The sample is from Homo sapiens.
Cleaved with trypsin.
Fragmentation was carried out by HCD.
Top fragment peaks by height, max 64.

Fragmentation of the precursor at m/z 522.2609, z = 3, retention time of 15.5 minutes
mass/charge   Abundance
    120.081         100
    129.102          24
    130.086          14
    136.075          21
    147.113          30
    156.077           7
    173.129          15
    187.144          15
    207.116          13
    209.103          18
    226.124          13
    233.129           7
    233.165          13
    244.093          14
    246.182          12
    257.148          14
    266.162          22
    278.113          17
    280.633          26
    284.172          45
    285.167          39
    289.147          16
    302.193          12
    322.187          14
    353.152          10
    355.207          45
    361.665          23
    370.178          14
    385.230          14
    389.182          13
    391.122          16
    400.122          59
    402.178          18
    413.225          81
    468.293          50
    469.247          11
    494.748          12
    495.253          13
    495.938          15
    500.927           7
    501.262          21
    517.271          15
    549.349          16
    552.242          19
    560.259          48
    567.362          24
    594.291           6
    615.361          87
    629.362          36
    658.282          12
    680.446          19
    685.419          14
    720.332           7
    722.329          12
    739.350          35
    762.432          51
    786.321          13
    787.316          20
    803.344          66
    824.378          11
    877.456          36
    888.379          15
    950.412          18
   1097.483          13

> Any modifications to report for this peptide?
Yes. To be listed: oxidation on M4.

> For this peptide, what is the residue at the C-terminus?
That is lysine (K).

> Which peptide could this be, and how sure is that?
#1 RQQM(+15.99)QDFFLAHK, very high

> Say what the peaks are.
120.081 (immonium F); 129.102 (y1-H2O+); 130.086 (y1-NH3+); 147.113 (y1+); 207.116 (b3++); 209.103 (AH internal); 244.093 (QD internal); 266.162 (y2-H2O+); 280.633 (b4++); 284.172 (y2+); 285.167 (b2+); 322.187 (LAH internal); 355.207 (y3+); 385.230 (a3+); 402.178 (b6++); 413.225 (b3+); 468.293 (y4+); 494.748 (y8-NH3++); 495.253 (y8-NH3++ isotope); 500.927 (prec-CH4SO+++); 560.259 (b4+); 615.361 (y5+); 739.350 (b6-CH4SO+); 762.432 (y6+); 786.321 (b6-NH3+); 803.344 (b6+); 877.456 (y7+); 950.412 (b7+); 1097.483 (b8+)

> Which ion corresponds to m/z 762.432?
The signal at m/z 762.432 is annotated y6+: the last 6 residues (FFLAHK), charge 1+.